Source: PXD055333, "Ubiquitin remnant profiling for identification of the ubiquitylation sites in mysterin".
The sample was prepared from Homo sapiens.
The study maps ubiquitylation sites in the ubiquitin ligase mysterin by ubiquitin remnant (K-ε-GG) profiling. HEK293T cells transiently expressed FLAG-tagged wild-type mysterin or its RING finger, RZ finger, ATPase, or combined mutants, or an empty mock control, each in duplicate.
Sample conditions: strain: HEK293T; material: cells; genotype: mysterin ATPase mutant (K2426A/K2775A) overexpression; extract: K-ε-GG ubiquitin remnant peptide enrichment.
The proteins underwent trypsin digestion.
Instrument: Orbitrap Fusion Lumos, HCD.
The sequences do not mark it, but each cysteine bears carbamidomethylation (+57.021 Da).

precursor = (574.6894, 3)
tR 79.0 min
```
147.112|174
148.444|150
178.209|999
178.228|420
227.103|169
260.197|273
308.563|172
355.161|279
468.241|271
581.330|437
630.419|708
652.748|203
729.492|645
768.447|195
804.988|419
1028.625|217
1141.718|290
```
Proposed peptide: IPEQILGK(gg)VSIAVIK, 0.99
Modified residues: a diglycine remnant of ubiquitin on K8
Theoretical neutral mass: 1721.0451 Da
Error: +0.7 ppm
Share of listed intensity explained: 61%
Backbone bonds with an ion: 7 of 14
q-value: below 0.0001
Source protein: Dual specificity mitogen-activated protein kinase kinase 1 (MAP2K1, Q02750)
Organism: Homo sapiens
Peak labels:
y1: 147.112
int PE: 227.103
y2: 260.197
int PEQ: 355.161
b4: 468.241
b5: 581.330
y6: 630.419
y7: 729.492
y14(2+): 804.988
y10: 1141.718